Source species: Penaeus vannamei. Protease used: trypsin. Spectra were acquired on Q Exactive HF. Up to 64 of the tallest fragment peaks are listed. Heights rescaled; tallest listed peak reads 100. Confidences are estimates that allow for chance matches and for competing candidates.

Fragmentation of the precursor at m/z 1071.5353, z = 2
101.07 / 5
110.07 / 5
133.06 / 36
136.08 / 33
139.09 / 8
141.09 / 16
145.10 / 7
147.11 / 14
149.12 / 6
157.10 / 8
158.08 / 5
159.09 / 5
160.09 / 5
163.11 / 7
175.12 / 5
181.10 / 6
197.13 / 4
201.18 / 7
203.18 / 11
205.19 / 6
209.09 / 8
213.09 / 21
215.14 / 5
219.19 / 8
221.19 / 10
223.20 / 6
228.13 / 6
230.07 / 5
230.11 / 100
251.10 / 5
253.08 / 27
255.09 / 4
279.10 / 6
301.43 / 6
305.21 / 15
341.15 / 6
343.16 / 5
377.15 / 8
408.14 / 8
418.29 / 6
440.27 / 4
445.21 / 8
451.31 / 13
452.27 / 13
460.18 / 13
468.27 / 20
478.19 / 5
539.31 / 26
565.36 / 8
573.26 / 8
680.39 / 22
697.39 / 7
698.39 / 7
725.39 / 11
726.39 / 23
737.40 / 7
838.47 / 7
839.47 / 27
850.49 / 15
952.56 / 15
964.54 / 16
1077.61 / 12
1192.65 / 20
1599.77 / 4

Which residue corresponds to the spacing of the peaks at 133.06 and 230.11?
With a residue mass of 97.05, proline (P) matches the gap of 97.05.

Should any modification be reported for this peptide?
Yes. On the peptide: an iTRAQ 8-plex tag on the N-terminus.

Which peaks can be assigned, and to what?
y1 133.06 | immonium Y 136.08 | y2-NH3 213.09 | IN internal 228.13 | y2 230.11 | DY-CO internal 251.10 | DY internal 279.10 | y3-H2O 341.15 | NID internal 343.16 | b1 452.27 | b2 565.36 | b3 680.39 | b4 737.40 | b5 850.49 | b6 964.54 | b7 1077.61 | b8 1192.65 | b11 1599.77

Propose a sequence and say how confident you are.
[iTRAQ8plex]-FLDGINIDYEDAIEPN
Confidence: secure
Also possible: none

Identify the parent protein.
Putative di-N-acetylchitobiase-like isoform X1 (C7M84_022417, A0A423U6L8), residues 10 to 25.

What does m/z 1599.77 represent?
The peak at m/z 1599.77 is the ion b11, which here means the first 11 residues (FLDGINIDYED), charge 1+.

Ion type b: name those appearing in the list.
b1, b2, b3, b4, b5, b6, b7, b8 and b11.